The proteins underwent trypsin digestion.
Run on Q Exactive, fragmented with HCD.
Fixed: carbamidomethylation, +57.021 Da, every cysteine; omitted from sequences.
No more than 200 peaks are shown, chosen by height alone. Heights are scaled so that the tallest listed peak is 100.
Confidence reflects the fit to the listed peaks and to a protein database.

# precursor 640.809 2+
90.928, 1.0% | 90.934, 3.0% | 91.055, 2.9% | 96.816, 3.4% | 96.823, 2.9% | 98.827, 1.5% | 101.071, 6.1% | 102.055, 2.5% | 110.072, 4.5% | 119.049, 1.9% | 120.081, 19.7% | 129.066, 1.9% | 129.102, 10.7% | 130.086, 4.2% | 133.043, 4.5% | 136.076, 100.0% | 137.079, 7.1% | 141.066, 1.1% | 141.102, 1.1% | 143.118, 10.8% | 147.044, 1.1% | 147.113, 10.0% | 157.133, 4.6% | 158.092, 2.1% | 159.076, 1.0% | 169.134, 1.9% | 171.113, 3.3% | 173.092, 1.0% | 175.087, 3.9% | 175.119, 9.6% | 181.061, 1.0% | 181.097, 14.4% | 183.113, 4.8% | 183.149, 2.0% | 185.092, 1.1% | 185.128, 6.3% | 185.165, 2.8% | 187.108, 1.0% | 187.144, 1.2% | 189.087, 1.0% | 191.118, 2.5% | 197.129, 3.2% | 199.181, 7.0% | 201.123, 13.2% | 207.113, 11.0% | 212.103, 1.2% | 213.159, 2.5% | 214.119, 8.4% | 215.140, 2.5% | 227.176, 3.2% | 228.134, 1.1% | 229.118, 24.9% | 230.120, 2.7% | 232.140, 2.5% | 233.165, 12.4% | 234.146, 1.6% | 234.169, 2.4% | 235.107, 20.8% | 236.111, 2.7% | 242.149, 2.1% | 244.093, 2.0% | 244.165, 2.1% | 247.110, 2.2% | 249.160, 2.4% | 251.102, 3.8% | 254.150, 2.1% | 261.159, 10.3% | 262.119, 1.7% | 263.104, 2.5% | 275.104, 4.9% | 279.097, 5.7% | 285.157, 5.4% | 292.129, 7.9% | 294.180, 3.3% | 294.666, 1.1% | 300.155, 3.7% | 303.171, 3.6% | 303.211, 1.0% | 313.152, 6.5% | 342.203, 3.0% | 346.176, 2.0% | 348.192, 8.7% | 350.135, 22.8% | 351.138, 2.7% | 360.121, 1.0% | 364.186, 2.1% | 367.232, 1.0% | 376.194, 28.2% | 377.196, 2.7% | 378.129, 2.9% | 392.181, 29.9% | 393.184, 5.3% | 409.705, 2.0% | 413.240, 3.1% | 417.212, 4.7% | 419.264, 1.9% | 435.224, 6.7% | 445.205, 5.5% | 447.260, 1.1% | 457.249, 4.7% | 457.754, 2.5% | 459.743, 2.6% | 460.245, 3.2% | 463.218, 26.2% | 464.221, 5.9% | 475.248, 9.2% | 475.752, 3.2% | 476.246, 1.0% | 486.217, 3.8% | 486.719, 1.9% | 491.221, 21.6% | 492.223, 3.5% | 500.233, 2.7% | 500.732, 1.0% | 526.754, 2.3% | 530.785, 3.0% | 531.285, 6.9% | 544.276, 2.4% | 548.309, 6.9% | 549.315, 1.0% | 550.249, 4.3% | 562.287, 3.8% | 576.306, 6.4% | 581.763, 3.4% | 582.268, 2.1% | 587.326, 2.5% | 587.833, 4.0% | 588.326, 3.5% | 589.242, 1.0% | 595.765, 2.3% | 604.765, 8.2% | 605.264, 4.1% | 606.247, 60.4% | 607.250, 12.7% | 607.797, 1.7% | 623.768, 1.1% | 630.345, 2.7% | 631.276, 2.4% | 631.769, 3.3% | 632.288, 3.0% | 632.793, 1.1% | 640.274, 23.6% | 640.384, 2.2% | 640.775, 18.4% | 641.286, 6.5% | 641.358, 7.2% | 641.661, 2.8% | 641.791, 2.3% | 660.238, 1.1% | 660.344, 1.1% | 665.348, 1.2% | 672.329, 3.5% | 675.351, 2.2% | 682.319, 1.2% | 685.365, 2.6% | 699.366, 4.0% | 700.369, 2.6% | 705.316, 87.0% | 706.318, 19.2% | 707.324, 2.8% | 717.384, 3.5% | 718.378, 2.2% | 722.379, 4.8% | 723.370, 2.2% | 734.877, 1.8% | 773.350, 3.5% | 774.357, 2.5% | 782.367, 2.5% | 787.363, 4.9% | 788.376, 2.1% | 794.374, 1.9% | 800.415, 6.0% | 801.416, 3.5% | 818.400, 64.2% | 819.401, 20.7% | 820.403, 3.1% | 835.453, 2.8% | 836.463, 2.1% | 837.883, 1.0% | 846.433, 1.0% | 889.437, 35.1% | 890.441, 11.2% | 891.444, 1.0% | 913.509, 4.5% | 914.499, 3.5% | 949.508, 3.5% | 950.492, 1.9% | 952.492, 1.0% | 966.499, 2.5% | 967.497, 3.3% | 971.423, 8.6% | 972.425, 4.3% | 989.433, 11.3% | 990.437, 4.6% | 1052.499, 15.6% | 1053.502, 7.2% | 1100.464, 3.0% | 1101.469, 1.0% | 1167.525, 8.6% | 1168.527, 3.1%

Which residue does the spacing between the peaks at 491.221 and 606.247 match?
The peaks are 115.026 apart, matching aspartate (D) with residue mass 115.027.

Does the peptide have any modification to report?
None to report.

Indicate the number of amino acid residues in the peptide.
Residue count: 12.

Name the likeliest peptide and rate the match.
LDYALVDDGSGR (high, 99%)

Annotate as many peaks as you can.
- immonium Y, 136.08
- y7, 705.32
- y8, 818.40
- y6, 606.25
- y9, 889.44
- b3, 392.18
- y4, 376.19
- b4, 463.22
- b2, 229.12
- internal DYA, 350.14
- y5, 491.22
- internal YA, 235.11
- y8 M+1, 819.40
- y7 M+1, 706.32
- y10, 1052.50
- a2, 201.12
- y6 M+1, 607.25
- y9 M+1, 890.44
- internal YA-CO, 207.11
- y1, 175.12
- internal YAL, 348.19
- y11, 1167.53
- y10 M+1, 1053.50
- immonium Y M+1, 137.08
- a5, 548.31
- a4, 435.22
- b5, 576.31
- internal AL, 185.13
- b4 M+1, 464.22
- internal DY, 279.10
- b4-H2O, 445.21
- b3 M+1, 393.18
- internal AL-CO, 157.13
- internal DY-CO, 251.10
- y5 M+1, 492.22
- y11 M+1, 1168.53
- y8 M+2, 820.40
- internal LV-CO, 185.17
- y7 M+2, 707.32
- b2 M+1, 230.12
- internal YA M+1, 236.11
- internal DYA M+1, 351.14
- y4 M+1, 377.20
- internal LV, 213.16
- y2, 232.14
- y10++, 526.75
- y1-NH3, 158.09
- a3, 364.19
- y8++, 409.71
- internal YALV, 447.26
- a5 M+1, 549.32
- y9 M+2, 891.44

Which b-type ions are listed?
b2, b3, b4 and b5.

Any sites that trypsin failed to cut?
None.

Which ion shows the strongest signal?
The ion at m/z 136.076 is immonium Y, corresponding to the immonium ion of tyrosine.

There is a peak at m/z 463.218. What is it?
m/z 463.218 is identified as b4, representing the first 4 residues (LDYA), charge 1+.